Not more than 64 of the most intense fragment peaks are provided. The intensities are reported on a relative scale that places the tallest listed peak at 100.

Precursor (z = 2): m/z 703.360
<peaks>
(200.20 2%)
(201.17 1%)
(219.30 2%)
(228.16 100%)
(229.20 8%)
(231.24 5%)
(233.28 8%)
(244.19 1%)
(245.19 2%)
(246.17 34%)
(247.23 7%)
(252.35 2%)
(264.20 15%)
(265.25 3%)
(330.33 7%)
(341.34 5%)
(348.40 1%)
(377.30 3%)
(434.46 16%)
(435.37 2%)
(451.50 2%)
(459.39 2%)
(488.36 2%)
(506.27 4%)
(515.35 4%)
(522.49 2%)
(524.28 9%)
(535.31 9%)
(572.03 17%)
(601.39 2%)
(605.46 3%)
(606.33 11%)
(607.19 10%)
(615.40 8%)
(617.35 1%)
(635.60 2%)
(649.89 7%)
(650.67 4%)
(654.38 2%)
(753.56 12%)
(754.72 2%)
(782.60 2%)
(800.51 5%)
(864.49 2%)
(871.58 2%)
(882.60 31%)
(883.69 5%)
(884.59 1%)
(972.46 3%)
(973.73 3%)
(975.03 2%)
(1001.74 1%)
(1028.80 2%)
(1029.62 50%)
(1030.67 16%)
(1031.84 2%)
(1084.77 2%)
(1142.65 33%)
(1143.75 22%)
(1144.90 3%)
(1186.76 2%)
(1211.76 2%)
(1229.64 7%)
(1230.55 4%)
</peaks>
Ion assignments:
mz,ion
264.20,y3
377.30,y4
524.28,y5
800.51,y7
871.58,y8
972.46,y9
434.46,b1
535.31,b2
606.33,b3
753.56,b4
882.60,b5
1029.62,b6
1142.65,b7
1229.64,b8
246.17,y3-H2O
506.27,y5-H2O
1211.76,b8-H2O
435.37,b1 13C
754.72,b4 13C
883.69,b5 13C
1030.67,b6 13C
1143.75,b7 13C
1230.55,b8 13C
Interpretation: (itraq8)-ETAFEFLSSA
How sure: almost certain
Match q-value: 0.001

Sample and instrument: This one is from Rattus rattus. Proteins digested, iTRAQ 8-plex labelled, pooled, fractionated by liquid chromatography (fractions each run separately), analysed by LC-MS/MS on LTQ Orbitrap Velos. Sample details: material: INS-1E insulinoma cells; strain: INS-1E. The protein sample was treated with trypsin for digestion. Tandem mass spectra were obtained on LTQ Orbitrap Velos by means of CID fragmentation. Low-resolution MS/MS; allow 0.5 m/z on fragment masses.